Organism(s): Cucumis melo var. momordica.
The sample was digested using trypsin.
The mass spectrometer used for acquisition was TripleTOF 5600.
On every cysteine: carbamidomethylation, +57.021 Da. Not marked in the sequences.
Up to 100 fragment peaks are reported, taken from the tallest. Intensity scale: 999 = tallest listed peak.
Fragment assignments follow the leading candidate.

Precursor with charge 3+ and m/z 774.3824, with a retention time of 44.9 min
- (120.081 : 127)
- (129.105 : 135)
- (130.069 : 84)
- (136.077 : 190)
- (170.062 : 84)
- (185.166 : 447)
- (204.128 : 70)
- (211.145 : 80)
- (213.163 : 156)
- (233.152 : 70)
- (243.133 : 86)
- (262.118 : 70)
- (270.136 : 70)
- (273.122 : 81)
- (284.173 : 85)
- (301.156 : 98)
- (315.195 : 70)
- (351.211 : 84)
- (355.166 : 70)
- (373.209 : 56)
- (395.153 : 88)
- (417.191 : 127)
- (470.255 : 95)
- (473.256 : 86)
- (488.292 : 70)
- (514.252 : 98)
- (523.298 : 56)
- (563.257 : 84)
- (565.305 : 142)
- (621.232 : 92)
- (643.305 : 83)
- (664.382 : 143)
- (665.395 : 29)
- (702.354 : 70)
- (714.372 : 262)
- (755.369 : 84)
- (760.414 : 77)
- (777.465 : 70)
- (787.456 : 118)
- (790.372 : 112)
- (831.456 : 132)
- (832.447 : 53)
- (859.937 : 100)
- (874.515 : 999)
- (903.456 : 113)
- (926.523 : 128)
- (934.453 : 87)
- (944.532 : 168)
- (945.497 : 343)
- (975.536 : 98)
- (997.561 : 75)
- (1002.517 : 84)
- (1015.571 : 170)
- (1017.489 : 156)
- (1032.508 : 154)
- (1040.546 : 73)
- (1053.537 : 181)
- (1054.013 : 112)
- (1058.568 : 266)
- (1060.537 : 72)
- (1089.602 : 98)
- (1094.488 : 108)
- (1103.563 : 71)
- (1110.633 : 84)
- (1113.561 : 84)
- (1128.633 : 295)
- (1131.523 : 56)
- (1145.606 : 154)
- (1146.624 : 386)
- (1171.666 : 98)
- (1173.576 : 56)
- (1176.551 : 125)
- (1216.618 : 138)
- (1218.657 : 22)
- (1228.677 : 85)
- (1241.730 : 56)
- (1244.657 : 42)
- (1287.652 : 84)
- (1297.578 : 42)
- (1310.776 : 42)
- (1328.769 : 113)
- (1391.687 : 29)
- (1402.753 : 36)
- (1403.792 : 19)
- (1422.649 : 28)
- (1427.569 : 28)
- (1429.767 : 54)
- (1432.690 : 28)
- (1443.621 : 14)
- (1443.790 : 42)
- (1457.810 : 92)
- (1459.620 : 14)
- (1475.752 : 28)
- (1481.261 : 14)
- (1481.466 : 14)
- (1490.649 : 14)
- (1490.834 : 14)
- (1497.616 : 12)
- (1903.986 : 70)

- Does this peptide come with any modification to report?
  No, nothing to report.

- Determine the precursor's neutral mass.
  Take the m/z, subtract 1.00728, multiply what remains by 3, and you get 2320.125 Da.

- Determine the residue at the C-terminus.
  K (lysine).

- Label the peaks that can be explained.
  643.305 y5+, 790.372 y6+, 903.456 y7+, 1032.508 y8+, 1216.618 y10+, 1287.652 y11+, 859.937 y15++, 1017.489 y17++, 417.191 b4+, 1176.551 b11+, 120.081 imm F, 136.077 imm Y

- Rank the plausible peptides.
  SSIEWTSDKAALELFEYFGK
Confidence in the match: high

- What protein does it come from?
  Lipoxygenase (E6C27_scaffold385G00640, A0A5A7U3H3), residues 809 to 828; number of other genes with the same peptide: 1.

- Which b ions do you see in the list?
  b4 and b11.

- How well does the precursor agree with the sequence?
  Calc. m/z 774.3827, error -0.4 ppm.